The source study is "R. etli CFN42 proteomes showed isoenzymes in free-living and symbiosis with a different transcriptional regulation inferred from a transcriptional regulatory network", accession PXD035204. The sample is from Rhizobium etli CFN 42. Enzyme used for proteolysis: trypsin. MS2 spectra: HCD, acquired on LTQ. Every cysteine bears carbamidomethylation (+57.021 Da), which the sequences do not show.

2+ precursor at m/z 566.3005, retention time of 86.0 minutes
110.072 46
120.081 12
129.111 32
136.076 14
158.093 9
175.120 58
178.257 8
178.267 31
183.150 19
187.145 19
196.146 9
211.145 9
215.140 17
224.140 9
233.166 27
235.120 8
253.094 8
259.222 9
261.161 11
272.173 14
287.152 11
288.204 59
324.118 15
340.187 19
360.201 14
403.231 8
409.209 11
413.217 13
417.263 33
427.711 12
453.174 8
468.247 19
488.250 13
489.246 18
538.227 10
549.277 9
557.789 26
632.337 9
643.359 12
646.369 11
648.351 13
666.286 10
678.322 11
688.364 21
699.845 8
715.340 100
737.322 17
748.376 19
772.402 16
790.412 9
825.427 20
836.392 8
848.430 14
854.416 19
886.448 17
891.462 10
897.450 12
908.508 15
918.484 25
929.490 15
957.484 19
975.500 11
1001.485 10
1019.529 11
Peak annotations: 175.120 [y1 +R], 360.201 [y3 +NA], 489.246 [y4 +E], 715.340 [y6 +PE], 261.161 [b2 +LF], 417.263 [b3 +R], 643.359 [b5 +PE], 772.402 [b6 +E], 886.448 [b7 +N], 957.484 [b8 +A], 158.093 [y1-NH3], 854.416 [y7-NH3], 427.711 [y7-NH3++], 1001.485 [y8-NH3], 233.166 [a2], 929.490 [a8], 557.789 [parent-NH3++], 120.081 [imm. F]
Putative peptide: LFRPEENAR, 0.99
Mods: none; Molecular formula: C49H78N16O15; Calculated monoisotopic mass: 1130.5833 Da; Mass error: +2.8 ppm; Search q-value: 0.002; Species: Rhizobium etli; Neutral mass: 1130.586 Da